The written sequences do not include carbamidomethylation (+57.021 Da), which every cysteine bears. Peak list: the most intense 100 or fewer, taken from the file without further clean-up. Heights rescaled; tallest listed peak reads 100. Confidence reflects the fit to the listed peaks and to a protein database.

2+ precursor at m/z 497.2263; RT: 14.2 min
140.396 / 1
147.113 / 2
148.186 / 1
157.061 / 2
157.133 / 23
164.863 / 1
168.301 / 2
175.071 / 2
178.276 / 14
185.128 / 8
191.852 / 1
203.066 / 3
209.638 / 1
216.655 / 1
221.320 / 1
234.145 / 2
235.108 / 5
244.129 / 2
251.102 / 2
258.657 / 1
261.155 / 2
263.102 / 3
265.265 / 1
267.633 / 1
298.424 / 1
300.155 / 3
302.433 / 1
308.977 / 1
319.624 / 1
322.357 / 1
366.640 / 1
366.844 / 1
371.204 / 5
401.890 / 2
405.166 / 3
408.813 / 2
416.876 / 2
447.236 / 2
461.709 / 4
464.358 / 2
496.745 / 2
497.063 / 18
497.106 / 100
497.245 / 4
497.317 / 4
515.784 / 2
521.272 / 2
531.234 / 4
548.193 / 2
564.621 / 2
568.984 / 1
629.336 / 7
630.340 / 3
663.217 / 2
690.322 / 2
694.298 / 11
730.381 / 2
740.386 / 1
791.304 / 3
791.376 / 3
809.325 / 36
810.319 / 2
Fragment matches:
147.113	y1
157.133	a2
185.128	b2
234.145	y2
300.155	b3
371.204	y3
405.166	y6++
461.709	y7++
531.234	y4
548.193	internal-YCHS
694.298	y5
809.325	y6
Best match: ALDYCHSK
Est. probability: 0.99
Formula: C42H64N12O14S; Explained intensity: 31%; Bond coverage: 7 of 7; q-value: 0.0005; Order not shown by the fragments: none

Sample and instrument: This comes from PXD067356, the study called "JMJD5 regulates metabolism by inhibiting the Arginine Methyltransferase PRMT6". Species in the dataset: Homo sapiens and Mus musculus. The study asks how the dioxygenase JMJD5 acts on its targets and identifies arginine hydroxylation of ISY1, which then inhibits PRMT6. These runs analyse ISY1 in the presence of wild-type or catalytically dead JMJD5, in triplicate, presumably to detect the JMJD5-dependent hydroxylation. The sample: genotype: JMJD5 wild type. Cleavage enzyme: trypsin. The peptide ions were fragmented by HCD; the mass spectrometer was Orbitrap Fusion Lumos.